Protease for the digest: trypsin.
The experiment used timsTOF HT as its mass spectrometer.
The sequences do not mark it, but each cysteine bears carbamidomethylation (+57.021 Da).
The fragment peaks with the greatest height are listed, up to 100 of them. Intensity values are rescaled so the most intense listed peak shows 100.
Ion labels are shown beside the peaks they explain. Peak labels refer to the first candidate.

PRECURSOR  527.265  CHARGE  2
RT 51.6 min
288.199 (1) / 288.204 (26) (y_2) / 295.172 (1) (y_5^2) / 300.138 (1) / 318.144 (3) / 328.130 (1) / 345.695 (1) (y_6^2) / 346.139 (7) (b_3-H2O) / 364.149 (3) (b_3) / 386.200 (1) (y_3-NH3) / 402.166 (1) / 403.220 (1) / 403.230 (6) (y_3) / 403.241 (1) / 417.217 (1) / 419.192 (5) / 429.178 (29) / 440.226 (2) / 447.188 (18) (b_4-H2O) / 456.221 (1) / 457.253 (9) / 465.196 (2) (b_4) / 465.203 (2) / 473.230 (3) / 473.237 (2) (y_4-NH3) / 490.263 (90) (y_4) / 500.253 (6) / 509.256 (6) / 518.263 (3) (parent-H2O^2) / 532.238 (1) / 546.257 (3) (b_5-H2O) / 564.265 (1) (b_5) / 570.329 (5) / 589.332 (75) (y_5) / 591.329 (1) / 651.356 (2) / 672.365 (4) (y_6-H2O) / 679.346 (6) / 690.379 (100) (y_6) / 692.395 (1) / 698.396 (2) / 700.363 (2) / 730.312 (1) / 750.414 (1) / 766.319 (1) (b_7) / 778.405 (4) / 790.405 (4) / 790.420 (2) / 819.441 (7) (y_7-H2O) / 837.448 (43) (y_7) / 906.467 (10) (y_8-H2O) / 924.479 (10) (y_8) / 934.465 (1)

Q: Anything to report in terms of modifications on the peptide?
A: The answer is no.

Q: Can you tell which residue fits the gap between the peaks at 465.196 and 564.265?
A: The residue matching the gap of 99.069 is valine (V), residue mass 99.068.

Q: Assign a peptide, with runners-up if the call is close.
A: ESFTVSDIR [99%]